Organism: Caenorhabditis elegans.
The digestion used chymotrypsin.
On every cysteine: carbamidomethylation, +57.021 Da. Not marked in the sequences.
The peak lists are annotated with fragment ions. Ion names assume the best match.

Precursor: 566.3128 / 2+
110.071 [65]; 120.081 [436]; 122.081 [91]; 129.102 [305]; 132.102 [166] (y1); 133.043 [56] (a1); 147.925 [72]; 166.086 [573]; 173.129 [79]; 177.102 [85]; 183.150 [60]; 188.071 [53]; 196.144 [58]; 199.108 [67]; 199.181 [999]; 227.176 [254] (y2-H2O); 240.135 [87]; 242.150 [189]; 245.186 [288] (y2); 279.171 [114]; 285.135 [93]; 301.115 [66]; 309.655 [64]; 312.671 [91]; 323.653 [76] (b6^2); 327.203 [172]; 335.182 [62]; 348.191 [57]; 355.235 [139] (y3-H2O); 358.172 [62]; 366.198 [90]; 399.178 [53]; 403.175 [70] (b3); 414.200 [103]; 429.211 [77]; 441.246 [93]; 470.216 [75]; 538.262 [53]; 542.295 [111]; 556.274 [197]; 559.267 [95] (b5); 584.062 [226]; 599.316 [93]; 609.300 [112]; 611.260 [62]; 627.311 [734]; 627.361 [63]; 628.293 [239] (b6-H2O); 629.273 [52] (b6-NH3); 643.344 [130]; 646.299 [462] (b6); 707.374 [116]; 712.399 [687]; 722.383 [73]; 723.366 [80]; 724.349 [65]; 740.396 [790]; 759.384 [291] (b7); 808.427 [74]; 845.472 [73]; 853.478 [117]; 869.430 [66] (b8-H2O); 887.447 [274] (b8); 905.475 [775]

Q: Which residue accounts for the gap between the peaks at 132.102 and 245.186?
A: A residue mass of 113.084, that of leucine or isoleucine (L/I), matches the observed gap of 113.084.

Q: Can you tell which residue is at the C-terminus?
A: L/I, leucine or isoleucine.

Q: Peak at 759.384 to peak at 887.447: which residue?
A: They sit 128.063 apart, and that matches glutamine (Q) (residue mass 128.059).

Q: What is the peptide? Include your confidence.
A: CKNVGSIQLL
Chance of being right: 99%

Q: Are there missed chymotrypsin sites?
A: 1 skipped, after L9.

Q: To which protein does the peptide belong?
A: Nematode Specific Peptide family (nsph-4.2, G5ECF8), residues 272 to 281 (other genes whose proteins hold it: 1).

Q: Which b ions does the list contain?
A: b3, b5, b6, b7 and b8.

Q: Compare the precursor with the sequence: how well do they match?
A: By calculation the m/z is 566.3132, which means an error of -0.6 ppm.